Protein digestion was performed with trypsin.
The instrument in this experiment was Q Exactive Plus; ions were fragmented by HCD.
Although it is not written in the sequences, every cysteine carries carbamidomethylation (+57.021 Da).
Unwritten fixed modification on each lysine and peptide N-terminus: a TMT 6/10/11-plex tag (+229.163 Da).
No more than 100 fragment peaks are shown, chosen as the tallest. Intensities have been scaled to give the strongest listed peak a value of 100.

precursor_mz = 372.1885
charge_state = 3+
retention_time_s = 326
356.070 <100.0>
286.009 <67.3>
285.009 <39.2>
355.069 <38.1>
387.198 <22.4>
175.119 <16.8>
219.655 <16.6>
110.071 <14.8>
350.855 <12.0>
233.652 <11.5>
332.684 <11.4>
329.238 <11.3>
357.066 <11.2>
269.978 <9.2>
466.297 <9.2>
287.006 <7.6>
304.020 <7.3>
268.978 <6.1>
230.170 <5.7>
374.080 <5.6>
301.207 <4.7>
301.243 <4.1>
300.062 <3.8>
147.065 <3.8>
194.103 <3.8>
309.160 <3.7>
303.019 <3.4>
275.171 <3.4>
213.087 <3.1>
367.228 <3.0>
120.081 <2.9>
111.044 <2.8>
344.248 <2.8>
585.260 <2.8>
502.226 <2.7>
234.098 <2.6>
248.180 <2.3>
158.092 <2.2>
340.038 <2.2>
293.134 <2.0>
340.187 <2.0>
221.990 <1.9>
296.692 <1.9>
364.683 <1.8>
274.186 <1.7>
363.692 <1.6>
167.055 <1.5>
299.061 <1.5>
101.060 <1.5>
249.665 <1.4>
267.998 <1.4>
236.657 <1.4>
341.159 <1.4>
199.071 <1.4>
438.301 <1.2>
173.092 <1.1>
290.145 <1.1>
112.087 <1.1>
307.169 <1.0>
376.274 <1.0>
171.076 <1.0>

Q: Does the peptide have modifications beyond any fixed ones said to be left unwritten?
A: Yes. Mods: oxidation on M3.

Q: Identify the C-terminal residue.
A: Arginine (R).

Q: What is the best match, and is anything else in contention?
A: VHM[+15.9949]DPDR
Probability correct: 99%

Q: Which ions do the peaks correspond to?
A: 175.119 y1 +R | 290.145 y2 +D | 387.198 y3 +P | 194.103 y3^2+ | 502.226 y4 +D | 329.238 b1 +V | 466.297 b2 +H | 233.652 b2^2+ | 307.169 b3^2+ +M[+15.9949] | 364.683 b4^2+ +D | 158.092 y1-NH3 | 585.260 y5-CH4SO | 301.243 a1 | 438.301 a2 | 350.855 p-CH4SO^3+ | 110.071 Imm-H | 112.087 Imm-R-NH3 | 230.170 tag ion